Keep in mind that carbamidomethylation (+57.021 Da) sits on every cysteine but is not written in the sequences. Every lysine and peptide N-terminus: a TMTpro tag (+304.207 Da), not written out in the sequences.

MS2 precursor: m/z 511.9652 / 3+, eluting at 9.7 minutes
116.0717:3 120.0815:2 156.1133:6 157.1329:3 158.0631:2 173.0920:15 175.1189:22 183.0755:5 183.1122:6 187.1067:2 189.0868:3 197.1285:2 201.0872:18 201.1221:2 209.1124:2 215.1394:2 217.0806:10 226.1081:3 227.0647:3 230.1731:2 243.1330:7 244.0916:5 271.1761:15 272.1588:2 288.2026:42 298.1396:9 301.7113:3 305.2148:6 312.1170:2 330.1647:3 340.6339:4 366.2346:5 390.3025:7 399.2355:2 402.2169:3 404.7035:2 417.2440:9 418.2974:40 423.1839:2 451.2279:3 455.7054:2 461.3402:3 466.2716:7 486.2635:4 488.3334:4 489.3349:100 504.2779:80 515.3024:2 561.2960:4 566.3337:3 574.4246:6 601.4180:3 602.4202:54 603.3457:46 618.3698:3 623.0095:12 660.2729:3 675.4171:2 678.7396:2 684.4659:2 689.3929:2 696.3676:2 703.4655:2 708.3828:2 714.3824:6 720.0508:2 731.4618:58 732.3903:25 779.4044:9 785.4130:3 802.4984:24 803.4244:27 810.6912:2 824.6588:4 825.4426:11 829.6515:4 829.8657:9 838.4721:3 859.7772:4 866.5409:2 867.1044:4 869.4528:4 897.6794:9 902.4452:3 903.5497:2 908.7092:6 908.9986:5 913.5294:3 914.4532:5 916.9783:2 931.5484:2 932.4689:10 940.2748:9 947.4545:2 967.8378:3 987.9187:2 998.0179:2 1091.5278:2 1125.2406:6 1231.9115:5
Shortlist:
  LALEAEVSELR (99%)
Calculated monoisotopic mass: 1532.8735 Da; Explained intensity: 73%; Bonds covered: 10 of 10; Order taken from the database: none
Fragment ions: 175.12 is y1, 288.20 is y2, 417.24 is y3, 504.28 is y4, 603.35 is y5, 732.39 is y6, 803.42 is y7, 402.22 is y7++, 932.47 is y8, 418.30 is b1, 489.33 is b2, 602.42 is b3, 731.46 is b4, 802.50 is b5, 931.55 is b6, 271.18 is y2-NH3, 399.24 is y3-H2O, 486.26 is y4-H2O, 714.38 is y6-H2O, 785.41 is y7-H2O, 914.45 is y8-H2O, 913.53 is b6-H2O, 390.30 is a1, 461.34 is a2, 574.42 is a3, 703.47 is a4, 903.55 is a6, 173.09 is EA-CO internal, 183.08 is EA-H2O internal, 187.11 is VS internal, 189.09 is SE-CO internal, 201.09 is EA internal, 215.14 is LE-CO internal, 217.08 is SE internal, 243.13 is LE internal, 330.16 is SEL internal, 305.21 is cleaved tag

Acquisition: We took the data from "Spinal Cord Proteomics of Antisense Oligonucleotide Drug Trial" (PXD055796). Sample from Homo sapiens. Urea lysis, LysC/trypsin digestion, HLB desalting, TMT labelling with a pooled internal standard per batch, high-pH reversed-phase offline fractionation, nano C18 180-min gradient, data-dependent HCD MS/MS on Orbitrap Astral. Conditions of this sample: run type: fraction series; material: spinal cord tissue; extract: high-pH reversed-phase peptide fraction; fraction: 62. The protease used was trypsin. Peptides were fragmented with HCD and the spectra were recorded on Orbitrap Astral.